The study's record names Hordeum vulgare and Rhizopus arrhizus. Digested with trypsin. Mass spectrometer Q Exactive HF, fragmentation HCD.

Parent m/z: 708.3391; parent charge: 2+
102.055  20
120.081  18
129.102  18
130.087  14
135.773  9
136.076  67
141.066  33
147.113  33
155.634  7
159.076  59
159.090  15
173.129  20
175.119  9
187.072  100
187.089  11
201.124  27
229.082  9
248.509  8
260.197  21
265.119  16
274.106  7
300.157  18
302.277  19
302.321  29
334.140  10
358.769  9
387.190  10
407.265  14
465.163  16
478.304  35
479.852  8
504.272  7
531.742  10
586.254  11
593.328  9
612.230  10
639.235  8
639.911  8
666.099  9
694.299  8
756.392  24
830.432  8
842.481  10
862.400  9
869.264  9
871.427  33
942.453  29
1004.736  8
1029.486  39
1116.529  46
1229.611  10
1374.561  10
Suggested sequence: GELSSADYDAFIK
Match confidence: 99%
Molecular formula: C63H94N14O23; Error: +1.4 ppm; Cleavages seen: 11 of 12; Protein match: 5-methyltetrahydropteroyltriglutamate--homocysteine S-methyltransferase (G6F51_003186, A0A9P7CEN1); Position in protein: 465-477; Organism: Rhizopus oryzae
Fragment annotation:
  147.11 y1
  260.20 y2
  407.27 y3
  478.30 y4
  593.33 y5
  756.39 y6
  871.43 y7
  942.45 y8
  1029.49 y9
  1116.53 y10
  1229.61 y11
  187.07 b2
  300.16 b3
  387.19 b4
  129.10 y1-H2O
  130.09 y1-NH3
  159.08 a2
  173.13 int. LS-CO
  201.12 int. LS
  274.11 int. SAD
  334.14 int. DAF
  465.16 int. ADYD
  102.06 imm E
  120.08 imm F
  136.08 imm Y